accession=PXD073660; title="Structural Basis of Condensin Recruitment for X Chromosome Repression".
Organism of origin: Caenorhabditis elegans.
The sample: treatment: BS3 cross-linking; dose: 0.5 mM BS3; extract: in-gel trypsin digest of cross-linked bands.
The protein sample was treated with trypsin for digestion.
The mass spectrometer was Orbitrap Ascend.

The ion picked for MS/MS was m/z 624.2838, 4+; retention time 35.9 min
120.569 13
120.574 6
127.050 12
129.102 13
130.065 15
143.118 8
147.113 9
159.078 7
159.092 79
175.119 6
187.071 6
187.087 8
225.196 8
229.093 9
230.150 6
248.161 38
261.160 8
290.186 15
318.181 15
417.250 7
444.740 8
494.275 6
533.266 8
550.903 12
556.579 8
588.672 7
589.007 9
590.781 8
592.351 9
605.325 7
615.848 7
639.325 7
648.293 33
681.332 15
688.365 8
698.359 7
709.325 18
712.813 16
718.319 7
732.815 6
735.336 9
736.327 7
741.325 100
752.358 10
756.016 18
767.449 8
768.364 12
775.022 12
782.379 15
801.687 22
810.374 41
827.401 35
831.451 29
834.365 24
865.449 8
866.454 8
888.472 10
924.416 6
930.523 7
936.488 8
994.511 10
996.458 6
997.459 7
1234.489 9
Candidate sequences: {"[Carbamidomethyl]-NGIRAEEWGEDDEAIM[Oxidation]KNDTK": "70%", "NGIRAE[Carbamidomethyl]EWGEDDEAIM[Oxidation]KNDTK": "5%"}
Too few site-determining ions to place the modification firmly.
Measured neutral mass: 2493.106 Da
Annotated peaks (top candidate): {"129.10": "y_1-H2O", "147.11": "y_1", "159.08": "internal-GE-CO", "159.09": "immonium W", "187.07": "internal-GE", "229.09": "b_2", "230.15": "y_2-H2O", "248.16": "y_2", "533.27": "y_9^2", "556.58": "y_14^3", "590.78": "y_10^2", "605.33": "y_5", "648.29": "y_11^2", "681.33": "b_6-NH3", "688.37": "y_6-CH4SO", "698.36": "b_6", "709.33": "y_13-CH4SO^2", "712.81": "y_12^2", "718.32": "y_18^3", "732.82": "y_13-NH3^2", "735.34": "y_6-NH3", "741.33": "y_13^2", "752.36": "y_6", "756.02": "y_19^3", "775.02": "y_20^3", "810.37": "b_7-NH3", "827.40": "b_7", "834.37": "y_14^2", "865.45": "y_7", "866.45": "y_7 iso1", "936.49": "y_8", "996.46": "b_8-NH3", "997.46": "b_8-NH3 iso1"}